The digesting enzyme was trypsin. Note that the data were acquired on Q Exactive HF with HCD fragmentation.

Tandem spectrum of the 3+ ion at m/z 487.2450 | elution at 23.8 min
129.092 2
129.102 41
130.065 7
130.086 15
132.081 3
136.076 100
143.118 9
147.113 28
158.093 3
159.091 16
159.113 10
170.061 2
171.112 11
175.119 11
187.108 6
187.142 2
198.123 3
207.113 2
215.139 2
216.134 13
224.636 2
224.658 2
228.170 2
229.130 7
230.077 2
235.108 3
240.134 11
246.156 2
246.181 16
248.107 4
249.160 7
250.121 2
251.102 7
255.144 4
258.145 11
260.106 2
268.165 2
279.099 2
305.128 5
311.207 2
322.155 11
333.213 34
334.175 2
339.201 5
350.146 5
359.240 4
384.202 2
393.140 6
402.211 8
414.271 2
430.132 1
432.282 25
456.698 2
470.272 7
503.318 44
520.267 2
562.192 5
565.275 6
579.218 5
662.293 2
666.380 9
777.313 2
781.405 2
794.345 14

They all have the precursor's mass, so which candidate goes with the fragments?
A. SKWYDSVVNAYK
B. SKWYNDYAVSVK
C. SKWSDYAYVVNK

Best fit: B

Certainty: firm, 99%
Peaks accounted for:
ion	m/z
y1-18	129.102
y1-17	130.086
immonium Y	136.076
int(AV-28)	143.118
y1	147.113
immonium W	159.091
int(VS-28)	159.113
int(AV)	171.112
int(VS)	187.108
b2-18	198.123
int(YA-28)	207.113
b2	216.134
y2-18	228.170
int(ND)	230.077
int(YA)	235.108
int(AVS-18)	240.134
y2	246.181
int(DY-28)	251.102
int(AVS)	258.145
int(DY)	279.099
y3	333.213
int(YAV)	334.175
b3-18	384.202
int(YND)	393.140
b3	402.211
y4-18	414.271
y4	432.282
y5	503.318
b4	565.275
int(WYND)	579.218
b5-17	662.293
y6	666.380
b6-17	777.313
y7	781.405
b6	794.345